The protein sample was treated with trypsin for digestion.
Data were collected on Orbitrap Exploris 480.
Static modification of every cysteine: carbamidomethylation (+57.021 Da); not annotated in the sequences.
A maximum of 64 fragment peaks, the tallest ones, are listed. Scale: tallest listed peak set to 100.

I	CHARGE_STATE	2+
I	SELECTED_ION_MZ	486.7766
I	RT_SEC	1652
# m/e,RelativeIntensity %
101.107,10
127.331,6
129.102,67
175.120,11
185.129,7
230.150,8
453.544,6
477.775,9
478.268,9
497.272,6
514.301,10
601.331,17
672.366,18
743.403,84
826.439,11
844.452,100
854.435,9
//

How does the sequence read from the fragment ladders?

Precursor m/z = 486.7766, charge = 2+, neutral mass = 971.539 Da.

Starting from water plus a proton (19.018), the y series reads from the C-terminus:
y1 175.120: +156.102 = R
y? 514.301: +339.181 = a gap that this step does not resolve
y? 601.331: +87.030 = S
y? 672.366: +71.035 = A
y? 743.403: +71.037 = A
y? 844.452: +101.049 = T
What remains between the final y ion and the whole peptide (MH+)? 128.09 = K

Reading, N- to C-terminus: KTAAS[gap 339.181]R (unresolved stretches are given as masses).

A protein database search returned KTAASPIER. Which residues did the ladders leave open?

339.181 = PIE (calculated 339.179)
Peptide mass: 971.540 Da (calculated).

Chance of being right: 0.99
Peaks accounted for:
101.107 a1
175.120 y1
230.150 b2
477.775 p-H2O(2+)
478.268 p-NH3(2+)
497.272 y4-NH3
514.301 y4
601.331 y5
672.366 y6
743.403 y7
826.439 y8-H2O
844.452 y8